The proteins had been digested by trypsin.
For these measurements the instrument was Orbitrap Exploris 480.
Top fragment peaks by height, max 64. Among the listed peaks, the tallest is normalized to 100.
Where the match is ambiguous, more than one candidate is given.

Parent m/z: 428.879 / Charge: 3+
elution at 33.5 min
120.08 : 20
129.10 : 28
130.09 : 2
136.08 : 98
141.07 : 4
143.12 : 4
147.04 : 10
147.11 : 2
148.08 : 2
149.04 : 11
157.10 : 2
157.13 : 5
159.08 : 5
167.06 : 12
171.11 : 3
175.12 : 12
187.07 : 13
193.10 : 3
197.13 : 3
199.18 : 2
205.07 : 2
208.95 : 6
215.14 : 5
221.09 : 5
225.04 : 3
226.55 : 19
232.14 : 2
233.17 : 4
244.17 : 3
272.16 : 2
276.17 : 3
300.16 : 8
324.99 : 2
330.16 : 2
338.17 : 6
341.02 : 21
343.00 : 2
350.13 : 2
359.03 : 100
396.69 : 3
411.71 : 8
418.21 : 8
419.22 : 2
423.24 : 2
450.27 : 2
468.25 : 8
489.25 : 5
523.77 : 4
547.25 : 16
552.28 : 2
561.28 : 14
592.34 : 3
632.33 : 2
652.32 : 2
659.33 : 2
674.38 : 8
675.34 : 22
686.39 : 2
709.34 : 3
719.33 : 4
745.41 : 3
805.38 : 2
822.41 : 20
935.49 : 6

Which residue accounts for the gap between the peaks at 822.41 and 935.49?
The separation is 113.08, consistent with leucine or isoleucine (L/I) at residue mass 113.08.

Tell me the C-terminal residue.
Arginine (R).

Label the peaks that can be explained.
175.12 y1 +R, 418.21 y3 +NE, 547.25 y4 +E, 675.34 y5 +K, 338.17 y5(2+), 822.41 y6 +F, 411.71 y6(2+), 935.49 y7 +L, 468.25 y7(2+), 561.28 y9(2+) +GE, 221.09 b2 +YG, 350.13 b3 +E, 805.38 y6-NH3, 523.77 y8-H2O(2+), 552.28 y9-H2O(2+), 193.10 a2, 159.08 int GE-CO, 187.07 int GE, 276.17 int FK, 300.16 int GEL, 120.08 imm. F, 136.08 imm. Y

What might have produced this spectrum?
YGELFKENER 0.99